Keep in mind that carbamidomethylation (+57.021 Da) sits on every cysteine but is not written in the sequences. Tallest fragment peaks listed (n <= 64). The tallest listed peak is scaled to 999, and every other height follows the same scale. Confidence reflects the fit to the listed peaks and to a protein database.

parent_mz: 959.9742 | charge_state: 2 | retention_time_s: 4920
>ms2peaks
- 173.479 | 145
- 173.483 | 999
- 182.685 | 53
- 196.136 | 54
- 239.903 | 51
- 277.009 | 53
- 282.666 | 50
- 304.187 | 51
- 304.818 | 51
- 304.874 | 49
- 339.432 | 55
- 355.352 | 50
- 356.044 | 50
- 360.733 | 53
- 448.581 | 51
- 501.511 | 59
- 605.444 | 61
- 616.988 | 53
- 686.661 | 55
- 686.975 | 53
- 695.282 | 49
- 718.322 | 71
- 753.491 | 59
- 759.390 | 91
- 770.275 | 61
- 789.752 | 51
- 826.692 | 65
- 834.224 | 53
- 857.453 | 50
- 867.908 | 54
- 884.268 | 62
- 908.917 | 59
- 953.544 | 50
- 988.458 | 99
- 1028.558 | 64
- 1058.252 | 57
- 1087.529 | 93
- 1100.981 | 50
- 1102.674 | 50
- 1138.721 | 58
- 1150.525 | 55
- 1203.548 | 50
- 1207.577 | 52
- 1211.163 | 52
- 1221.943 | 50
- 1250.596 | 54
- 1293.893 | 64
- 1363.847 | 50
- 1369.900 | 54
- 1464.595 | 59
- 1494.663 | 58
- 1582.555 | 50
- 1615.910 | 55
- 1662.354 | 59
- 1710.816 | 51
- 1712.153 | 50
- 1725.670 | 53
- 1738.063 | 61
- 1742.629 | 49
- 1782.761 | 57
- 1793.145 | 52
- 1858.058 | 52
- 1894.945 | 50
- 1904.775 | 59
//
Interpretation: LAANADLYVNDAFGTAHR (90%)
Matched intensity: 8% | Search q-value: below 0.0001 | Precursor neutral mass: 1917.934 Da | Order taken from the database: L1-A2, A3-L7, N10-D11, A12-R18
Interpreted peaks: 759.390 (y7), 867.908 (y16²⁺), 988.458 (y9), 1087.529 (y10), 1250.596 (y11)

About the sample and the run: Organism: Chlamydomonas reinhardtii. Experimental condition: material: soluble secretome of mating gametes; extract: SDS-PAGE gel slice, tryptic digest. The digesting enzyme was trypsin. Fragmentation by HCD; spectra measured on Orbitrap Fusion.